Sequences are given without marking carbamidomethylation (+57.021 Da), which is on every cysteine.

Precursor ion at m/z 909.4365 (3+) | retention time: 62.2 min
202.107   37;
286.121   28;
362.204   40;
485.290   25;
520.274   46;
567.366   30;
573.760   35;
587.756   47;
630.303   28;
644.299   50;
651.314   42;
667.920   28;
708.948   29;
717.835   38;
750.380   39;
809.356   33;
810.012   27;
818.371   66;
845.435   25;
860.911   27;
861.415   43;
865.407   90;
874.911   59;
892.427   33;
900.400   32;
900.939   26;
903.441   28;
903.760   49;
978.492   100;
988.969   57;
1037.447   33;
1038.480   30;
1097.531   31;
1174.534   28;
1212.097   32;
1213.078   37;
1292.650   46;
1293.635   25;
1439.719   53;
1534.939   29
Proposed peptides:
#1 ATMTQTEHHHLFSNILDVMSASQK (high, 99%)
Chemical formula: C116H184N34O38S2
Explained intensity: 65%
Cleavages seen: 13 of 23
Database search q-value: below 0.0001
Protein's organism: Mus musculus
Order taken from the database: A1-M3, T4-Q5, T6-H9, S13-N14, S20-A21, S22-K24
Annotated peaks: b3-18 = 286.121 | y3 = 362.204 | y5 = 520.274 | b10(2+) = 587.756 | b11(2+) = 644.299 | y6 = 651.314 | b12(2+) = 717.835 | y7 = 750.380 | b14(2+) = 818.371 | y15(2+) = 845.435 | y8 = 865.407 | b15(2+) = 874.911 | parent-18(3+) = 903.441 | parent-17(3+) = 903.760 | y9 = 978.492 | b17(2+) = 988.969 | b9 = 1037.447 | y19(2+) = 1097.531 | b21-17(2+) = 1174.534 | y21(2+) = 1212.097 | y12 = 1292.650 | y13 = 1439.719

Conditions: Sample: Mus musculus. Conditions of this sample: strain: C57BL/6; material: jejunum enterocytes. Protease for the digest: trypsin. Which fragmentation method? HCD.